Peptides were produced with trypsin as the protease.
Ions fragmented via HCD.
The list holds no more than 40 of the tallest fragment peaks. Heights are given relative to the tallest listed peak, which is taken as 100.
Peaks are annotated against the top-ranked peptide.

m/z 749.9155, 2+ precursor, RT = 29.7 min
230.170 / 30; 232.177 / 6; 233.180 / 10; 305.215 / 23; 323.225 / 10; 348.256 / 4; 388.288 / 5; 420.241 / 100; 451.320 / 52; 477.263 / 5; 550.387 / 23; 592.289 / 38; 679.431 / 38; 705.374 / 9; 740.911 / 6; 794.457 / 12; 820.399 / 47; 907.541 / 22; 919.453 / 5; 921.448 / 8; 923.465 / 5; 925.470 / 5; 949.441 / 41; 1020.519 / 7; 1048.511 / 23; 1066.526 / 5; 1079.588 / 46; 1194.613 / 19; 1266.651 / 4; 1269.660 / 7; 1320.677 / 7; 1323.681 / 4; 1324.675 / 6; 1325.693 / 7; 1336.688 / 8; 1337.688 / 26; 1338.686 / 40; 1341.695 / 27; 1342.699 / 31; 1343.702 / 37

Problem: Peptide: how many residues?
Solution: A total of 8 residues.

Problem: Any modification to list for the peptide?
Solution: Yes. The peptide carries the following: a TMTpro tag on the N-terminus, deamidation on N1 and a TMTpro tag on K8.

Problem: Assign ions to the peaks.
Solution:
- 305.215: cleaved tag
- 420.241: b1
- 451.320: y1
- 477.263: b2
- 550.387: y2
- 592.289: b3
- 679.431: y3
- 705.374: b4
- 740.911: precursor-H2O(2+)
- 794.457: y4
- 820.399: b5
- 907.541: y5
- 921.448: a6
- 949.441: b6
- 1020.519: a7
- 1048.511: b7
- 1079.588: y7

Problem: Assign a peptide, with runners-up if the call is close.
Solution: (tmtpro)-N(deam)GDLDEVK(tmtpro)
Confidence: 99%

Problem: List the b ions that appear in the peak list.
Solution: b1, b2, b3, b4, b5, b6 and b7.

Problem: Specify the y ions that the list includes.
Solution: y1, y2, y3, y4, y5 and y7.

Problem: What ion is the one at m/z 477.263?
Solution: The annotation at m/z 477.263 is b2, which stands for the first 2 residues (NG), charge 1+.